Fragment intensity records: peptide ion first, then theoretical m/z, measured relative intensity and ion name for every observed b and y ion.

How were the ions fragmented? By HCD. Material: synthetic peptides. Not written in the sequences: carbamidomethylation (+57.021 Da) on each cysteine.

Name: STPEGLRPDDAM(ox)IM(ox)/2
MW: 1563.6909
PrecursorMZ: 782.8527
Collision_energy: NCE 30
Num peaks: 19
166.053 999 y_1
189.087 190 b_2
279.137 999 y_2
426.173 90 y_3
497.210 60 y_4
570.270 40 b_11²⁺
643.788 50 b_12²⁺
688.813 699 y_12²⁺
741.389 240 b_7
824.316 160 y_7
953.469 50 b_9
980.418 50 y_8
1068.496 140 b_10
1139.533 140 b_11
1150.523 90 y_10
1279.566 50 y_11
1286.568 390 b_12
1376.618 150 y_12
1399.652 110 b_13

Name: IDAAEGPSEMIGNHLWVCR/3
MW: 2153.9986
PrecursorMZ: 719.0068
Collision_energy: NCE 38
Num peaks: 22
175.119 230 y_1
229.118 999 b_2
300.155 500 b_3
335.150 250 y_2
434.218 280 y_3
435.724 20 y_6²⁺
521.256 20 y_8²⁺
577.798 70 y_9²⁺
620.297 490 y_4
643.318 60 y_10²⁺
707.840 20 y_11²⁺
733.381 340 y_5
751.356 40 y_12²⁺
799.882 50 y_13²⁺
828.393 80 y_14²⁺
870.440 220 y_6
984.483 140 y_7
1041.505 709 y_8
1154.589 300 y_9
1285.629 180 y_10
1414.672 50 y_11
1501.704 50 y_12

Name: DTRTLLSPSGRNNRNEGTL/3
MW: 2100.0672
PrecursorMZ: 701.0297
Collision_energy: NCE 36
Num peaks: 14
132.102 571 y_1
217.082 285 b_2
233.150 428 y_2
373.183 285 b_3
587.315 428 b_5
592.823 143 b_11²⁺
657.829 571 y_12²⁺
689.358 285 y_6
700.399 428 b_6
757.887 999 y_14²⁺
787.431 428 b_7
814.429 571 y_15²⁺
864.953 999 y_16²⁺
917.444 285 y_8

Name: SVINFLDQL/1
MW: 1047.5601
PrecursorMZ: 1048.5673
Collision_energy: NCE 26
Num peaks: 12
187.108 90 b_2
260.160 110 y_2
300.192 110 b_3
414.235 330 b_4
488.271 200 y_4
561.303 999 b_5
635.340 280 y_5
674.387 380 b_6
749.383 240 y_6
789.414 390 b_7
862.467 140 y_7
917.473 270 b_8

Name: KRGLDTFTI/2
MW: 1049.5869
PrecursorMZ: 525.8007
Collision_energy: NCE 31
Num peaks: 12
132.102 370 y_1
233.150 959 y_2
285.203 50 b_2
336.195 120 b_6²⁺
409.730 310 b_7²⁺
455.309 60 b_4
460.253 380 b_8²⁺
481.266 20 y_4
570.336 500 b_5
671.383 410 b_6
818.452 999 b_7
919.500 280 b_8